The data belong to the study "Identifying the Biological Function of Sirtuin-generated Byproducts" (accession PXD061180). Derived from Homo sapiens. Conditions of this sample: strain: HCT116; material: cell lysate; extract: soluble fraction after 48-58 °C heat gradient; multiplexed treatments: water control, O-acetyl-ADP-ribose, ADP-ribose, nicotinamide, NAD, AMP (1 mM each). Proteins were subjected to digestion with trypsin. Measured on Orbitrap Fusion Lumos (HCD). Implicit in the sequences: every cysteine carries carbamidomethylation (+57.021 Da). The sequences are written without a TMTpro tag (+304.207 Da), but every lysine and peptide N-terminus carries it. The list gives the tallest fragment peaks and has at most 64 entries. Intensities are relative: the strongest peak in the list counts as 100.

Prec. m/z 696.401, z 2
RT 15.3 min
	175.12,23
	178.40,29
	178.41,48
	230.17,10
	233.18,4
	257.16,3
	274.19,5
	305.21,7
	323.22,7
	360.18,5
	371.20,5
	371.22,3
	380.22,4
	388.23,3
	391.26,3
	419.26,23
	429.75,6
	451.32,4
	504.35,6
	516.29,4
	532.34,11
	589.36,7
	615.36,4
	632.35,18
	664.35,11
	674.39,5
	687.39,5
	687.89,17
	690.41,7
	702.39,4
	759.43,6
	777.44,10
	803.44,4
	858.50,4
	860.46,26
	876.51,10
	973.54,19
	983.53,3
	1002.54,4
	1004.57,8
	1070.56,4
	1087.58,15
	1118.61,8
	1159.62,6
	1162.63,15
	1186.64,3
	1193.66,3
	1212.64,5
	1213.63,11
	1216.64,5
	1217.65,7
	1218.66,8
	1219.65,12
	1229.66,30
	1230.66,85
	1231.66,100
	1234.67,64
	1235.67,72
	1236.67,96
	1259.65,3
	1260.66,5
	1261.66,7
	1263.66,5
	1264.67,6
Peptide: NIGTSVQNVR
ID confidence: confident, 99%
PTMs: only the fixed ones
Molecular formula: C52[13C]7H103N17[15N]2O19
Calculated monoisotopic mass: 1390.7853 Da
Backbone bonds with an ion: 9 of 9
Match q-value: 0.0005
Protein: DCC-interacting protein 13-alpha (APPL1, Q9UKG1)
Protein positions: 228-237
Species: Homo sapiens
Identified fragments: 860.46 (y_8), 175.12 (y_1), 419.26 (b_1), 973.54 (y_9), 687.89 (precursor-NH3++), 532.34 (b_2), 777.44 (b_5), 876.51 (b_6), 1118.61 (b_8), 1004.57 (b_7), 690.41 (b_4), 305.21 (cleaved tag), 589.36 (b_3), 759.43 (b_5-H2O), 504.35 (a_2), 274.19 (y_2), 687.39 (precursor-H2O++), 371.20 (y_3-NH3), 615.36 (y_5), 702.39 (y_6), 803.44 (y_7), 516.29 (y_4), 858.50 (b_6-H2O), 257.16 (y_2-NH3), 391.26 (a_1), 388.23 (y_3)